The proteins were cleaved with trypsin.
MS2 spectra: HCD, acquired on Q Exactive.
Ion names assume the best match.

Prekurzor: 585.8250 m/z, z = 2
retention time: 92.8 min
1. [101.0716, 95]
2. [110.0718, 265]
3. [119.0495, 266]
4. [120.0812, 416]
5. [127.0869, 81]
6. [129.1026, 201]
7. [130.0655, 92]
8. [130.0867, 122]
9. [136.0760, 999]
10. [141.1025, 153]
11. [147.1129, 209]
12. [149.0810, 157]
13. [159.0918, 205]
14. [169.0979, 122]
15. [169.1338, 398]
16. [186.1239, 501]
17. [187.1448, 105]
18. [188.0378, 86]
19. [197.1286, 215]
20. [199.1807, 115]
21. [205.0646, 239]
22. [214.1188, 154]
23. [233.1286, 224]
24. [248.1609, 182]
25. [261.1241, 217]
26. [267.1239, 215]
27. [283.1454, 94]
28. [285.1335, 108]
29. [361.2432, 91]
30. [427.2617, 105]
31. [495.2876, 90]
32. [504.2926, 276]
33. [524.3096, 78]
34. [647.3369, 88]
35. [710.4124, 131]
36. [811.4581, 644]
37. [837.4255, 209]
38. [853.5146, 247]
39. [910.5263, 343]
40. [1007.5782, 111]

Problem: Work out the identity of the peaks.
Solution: 147.11 [y1 +K], 248.16 [y2 +T], 361.24 [y3 +I], 524.31 [y4 +Y], 710.41 [y6 +SV], 811.46 [y7 +T], 910.53 [y8 +V], 1007.58 [y9 +P], 504.29 [y9^2], 261.12 [b2 +YP], 647.34 [b6], 129.10 [y1-H2O], 130.09 [y1-NH3], 495.29 [y9-H2O^2], 233.13 [a2], 169.13 [PV-CO internal], 197.13 [PV internal], 136.08 [imm. Y]

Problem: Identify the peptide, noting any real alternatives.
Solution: YPVTSVYITK
Estimated probability: 99%

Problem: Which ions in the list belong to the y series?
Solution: y1, y2, y3, y4, y6, y7, y8 and y9.

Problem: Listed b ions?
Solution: b2 and b6.

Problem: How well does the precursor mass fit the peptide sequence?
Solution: Error in ppm: +1.9 (calculated m/z 585.8239).

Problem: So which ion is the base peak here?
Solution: m/z 136.0760 is assigned as imm. Y, that is, the immonium ion of tyrosine.